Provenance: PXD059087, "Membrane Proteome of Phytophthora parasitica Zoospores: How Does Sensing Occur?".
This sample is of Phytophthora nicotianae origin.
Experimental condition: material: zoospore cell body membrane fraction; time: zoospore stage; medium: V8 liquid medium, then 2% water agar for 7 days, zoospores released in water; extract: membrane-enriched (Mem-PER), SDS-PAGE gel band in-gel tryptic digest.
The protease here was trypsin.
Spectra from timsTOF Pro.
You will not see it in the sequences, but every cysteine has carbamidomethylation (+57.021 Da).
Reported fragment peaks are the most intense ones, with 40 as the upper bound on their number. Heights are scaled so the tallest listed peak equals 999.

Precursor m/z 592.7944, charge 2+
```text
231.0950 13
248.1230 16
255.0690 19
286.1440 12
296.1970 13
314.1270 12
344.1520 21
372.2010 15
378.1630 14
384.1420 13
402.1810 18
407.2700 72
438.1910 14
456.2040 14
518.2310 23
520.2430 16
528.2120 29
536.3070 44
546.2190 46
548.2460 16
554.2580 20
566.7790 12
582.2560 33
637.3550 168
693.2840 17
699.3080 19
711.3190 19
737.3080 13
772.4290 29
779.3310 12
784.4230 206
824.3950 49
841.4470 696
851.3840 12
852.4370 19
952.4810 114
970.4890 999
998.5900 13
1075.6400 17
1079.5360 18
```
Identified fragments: y3 at 407.2700, y4 at 536.3070, y5 at 637.3550, y6 at 784.4230, y7 at 841.4470, y8 at 970.4890, b3 at 344.1520, b5 at 548.2460, y8-H2O at 952.4810, a5 at 520.2430
Ranked matches:
1. DVEGFTEFLK	near certain
Modified residues: none | Formula: C55H81N11O18 | Calculated mass: 1183.5761 Da | Precursor error: -1.6 ppm | Matched intensity: 80% | Bond coverage: 6 of 9 | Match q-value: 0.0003 | Observed mass: 1183.574 Da | Residues whose order the peaks leave open: D1-V2, F8-K10